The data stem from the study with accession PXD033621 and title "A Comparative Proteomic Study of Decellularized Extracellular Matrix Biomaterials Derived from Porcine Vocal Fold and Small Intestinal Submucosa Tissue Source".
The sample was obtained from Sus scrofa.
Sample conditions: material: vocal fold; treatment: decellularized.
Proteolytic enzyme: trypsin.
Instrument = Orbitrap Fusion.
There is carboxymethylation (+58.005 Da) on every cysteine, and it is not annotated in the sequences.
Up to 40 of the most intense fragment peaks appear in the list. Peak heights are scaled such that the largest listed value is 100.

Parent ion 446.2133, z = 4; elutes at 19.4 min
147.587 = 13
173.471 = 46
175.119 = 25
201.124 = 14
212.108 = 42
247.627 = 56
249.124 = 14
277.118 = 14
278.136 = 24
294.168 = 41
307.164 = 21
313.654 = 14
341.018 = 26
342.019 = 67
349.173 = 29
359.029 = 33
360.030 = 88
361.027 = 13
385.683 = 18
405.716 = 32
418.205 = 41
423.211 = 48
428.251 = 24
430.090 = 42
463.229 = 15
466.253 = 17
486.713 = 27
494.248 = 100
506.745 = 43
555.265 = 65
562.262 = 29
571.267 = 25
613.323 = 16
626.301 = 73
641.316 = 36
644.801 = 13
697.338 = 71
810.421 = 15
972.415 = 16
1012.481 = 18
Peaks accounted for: y1 +R at 175.119, y3 +QD at 418.205, y4 +H at 555.265, y4++ at 278.136, y5 +A at 626.301, y5++ at 313.654, y6 +A at 697.338, y6++ at 349.173, y7 +L at 810.421, y7++ at 405.716, y8++ +D at 463.229, y9 +S at 1012.481, y9++ at 506.745, y10++ +E at 571.267, y11++ +F at 644.801, b2 +RH at 294.168, b2++ at 147.587, b3 +E at 423.211, b3++ at 212.108, b4 +A at 494.248, b4++ at 247.627, b5 +F at 641.316, b6++ +E at 385.683, b8 +SD at 972.415, b8++ at 486.713, y10-H2O++ at 562.262, a4 at 466.253, a5 at 613.323, internal-FE-CO at 249.124, internal-FE at 277.118
First choice: RHEAFESDLAAHQDR, 0.99
Modified residues: none
Molecular formula: C74H112N26O26
Precursor error: -0.0 ppm
Explained intensity: 73%
Bonds covered: 12 of 14
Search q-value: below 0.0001
Order not shown by the fragments: R1-H2, Q13-D14